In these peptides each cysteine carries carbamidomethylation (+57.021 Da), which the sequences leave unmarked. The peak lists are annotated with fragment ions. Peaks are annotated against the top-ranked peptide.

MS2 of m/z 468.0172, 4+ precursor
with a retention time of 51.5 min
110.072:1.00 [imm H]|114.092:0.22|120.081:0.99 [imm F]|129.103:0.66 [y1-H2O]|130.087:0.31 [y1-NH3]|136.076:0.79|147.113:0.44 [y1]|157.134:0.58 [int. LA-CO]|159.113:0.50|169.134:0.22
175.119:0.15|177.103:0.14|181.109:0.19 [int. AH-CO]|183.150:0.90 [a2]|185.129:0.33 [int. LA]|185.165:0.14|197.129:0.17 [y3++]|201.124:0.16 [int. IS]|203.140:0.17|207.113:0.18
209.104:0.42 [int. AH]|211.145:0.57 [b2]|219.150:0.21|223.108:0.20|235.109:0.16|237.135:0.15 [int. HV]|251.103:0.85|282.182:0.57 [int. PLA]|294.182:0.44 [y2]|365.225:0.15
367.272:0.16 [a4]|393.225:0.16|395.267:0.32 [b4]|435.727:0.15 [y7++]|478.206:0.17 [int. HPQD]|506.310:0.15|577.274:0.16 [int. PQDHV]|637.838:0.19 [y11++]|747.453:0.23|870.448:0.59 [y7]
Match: LPLAISPVAHPQDHVFK
How sure: 90%
Not ruled out: nothing close
Calculated monoisotopic mass: 1868.0309 Da
Precursor error: +4.7 ppm
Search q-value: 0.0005
Protein's organism: Equus caballus
Precursor neutral mass: 1868.040 Da
Stretches of unproven order: L1-P2, L3-A4, I5-S6, P7-H10, P11-H14

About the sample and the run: organism=Equus caballus. Conditions of this sample: material: synovial fluid; extract: ProteoMiner depleted. Digestion enzyme: trypsin. The instrument used was Q Exactive.